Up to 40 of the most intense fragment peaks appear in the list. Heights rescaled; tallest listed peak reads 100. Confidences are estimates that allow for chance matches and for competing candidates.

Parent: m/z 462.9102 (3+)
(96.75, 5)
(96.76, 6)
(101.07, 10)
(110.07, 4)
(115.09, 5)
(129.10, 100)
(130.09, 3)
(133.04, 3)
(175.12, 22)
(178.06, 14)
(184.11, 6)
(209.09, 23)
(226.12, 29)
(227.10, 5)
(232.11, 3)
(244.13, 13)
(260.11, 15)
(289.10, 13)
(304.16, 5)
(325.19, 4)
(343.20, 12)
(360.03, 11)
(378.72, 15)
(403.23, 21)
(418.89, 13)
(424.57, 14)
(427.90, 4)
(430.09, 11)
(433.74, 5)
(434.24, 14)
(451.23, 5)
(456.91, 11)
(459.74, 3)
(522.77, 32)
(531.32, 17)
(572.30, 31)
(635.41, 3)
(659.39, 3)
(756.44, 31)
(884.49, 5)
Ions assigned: 175.12 is y1 +R, 304.16 is y2 +E, 403.23 is y3 +V, 531.32 is y4 +K, 659.39 is y5 +Q, 756.44 is y6 +P, 378.72 is y6 2+, 884.49 is y7 +Q, 522.77 is y8 2+ +C(cam), 572.30 is y9 2+ +V, 424.57 is y10 3+ +K, 244.13 is b2 +DK, 343.20 is b3 +V, 433.74 is y7-H2O 2+, 434.24 is y7-NH3 2+, 226.12 is b2-H2O, 227.10 is b2-NH3, 325.19 is b3-H2O, 456.91 is precursor-H2O 3+, 232.11 is internal-VC(cam)-CO, 260.11 is internal-VC(cam), 289.10 is internal-C(cam)Q, 101.07 is Imm-Q, 133.04 is Imm-C(cam)
Best hit: DKVC(cam)QPQKVER, firm
Theoretical neutral mass: 1385.7085 Da | Precursor error: +0.2 ppm | Explained intensity: 61% | Backbone bonds with an ion: 10 of 10 | Stretches of unproven order: none

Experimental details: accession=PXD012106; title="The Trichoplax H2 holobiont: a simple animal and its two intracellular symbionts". The sample originates from Trichoplax sp. H2. Conditions of this sample: material: whole animals. The protease here was trypsin. Instrument and fragmentation method: Q Exactive, HCD.